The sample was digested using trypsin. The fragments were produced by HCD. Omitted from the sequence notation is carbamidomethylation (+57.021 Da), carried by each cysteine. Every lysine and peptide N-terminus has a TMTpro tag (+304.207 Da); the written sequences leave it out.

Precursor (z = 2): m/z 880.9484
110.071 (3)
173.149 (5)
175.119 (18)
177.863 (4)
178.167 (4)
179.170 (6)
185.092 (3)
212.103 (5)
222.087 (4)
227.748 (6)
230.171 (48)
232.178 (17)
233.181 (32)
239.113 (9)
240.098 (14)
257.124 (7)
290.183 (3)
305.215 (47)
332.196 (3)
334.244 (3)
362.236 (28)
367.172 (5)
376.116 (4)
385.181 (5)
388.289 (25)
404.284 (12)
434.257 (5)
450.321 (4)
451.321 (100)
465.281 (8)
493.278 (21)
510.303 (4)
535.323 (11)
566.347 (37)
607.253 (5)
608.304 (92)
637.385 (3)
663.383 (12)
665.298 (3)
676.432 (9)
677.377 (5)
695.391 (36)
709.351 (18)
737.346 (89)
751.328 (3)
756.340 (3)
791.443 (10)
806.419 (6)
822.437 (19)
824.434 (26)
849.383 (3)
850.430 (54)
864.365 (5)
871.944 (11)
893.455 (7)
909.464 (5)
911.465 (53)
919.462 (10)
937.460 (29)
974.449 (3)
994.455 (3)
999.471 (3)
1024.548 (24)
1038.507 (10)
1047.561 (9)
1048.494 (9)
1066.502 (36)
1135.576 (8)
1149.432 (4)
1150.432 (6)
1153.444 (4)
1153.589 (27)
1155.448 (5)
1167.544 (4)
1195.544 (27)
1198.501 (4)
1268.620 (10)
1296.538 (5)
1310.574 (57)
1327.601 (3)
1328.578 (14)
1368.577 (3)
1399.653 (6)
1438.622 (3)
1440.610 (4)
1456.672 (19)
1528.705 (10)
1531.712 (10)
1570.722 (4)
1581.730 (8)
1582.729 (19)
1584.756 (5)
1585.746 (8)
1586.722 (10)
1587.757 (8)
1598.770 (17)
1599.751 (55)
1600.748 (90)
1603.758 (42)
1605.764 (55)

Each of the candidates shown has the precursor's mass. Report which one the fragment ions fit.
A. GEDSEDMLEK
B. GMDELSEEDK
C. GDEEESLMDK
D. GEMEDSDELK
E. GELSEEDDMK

B fits best. Matching b and y ions: 4 for A, 18 for B, 6 for C, 4 for D and 4 for E.

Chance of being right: 0.99
Labelled peaks:
451.321: y1
566.347: y2
695.391: y3
824.434: y4
911.465: y5
1024.548: y6
1153.589: y7
1268.620: y8
1399.653: y9
362.236: b1
493.278: b2
608.304: b3
737.346: b4
850.430: b5
937.460: b6
1066.502: b7
1195.544: b8
1310.574: b9
677.377: y3-H2O
806.419: y4-H2O
893.455: y5-H2O
1135.576: y7-H2O
1048.494: b7-H2O
334.244: a1
465.281: a2
709.351: a4
822.437: a5
909.464: a6
1038.507: a7
871.944: p-H2O(2+)
376.116: int MDE
305.215: intact tag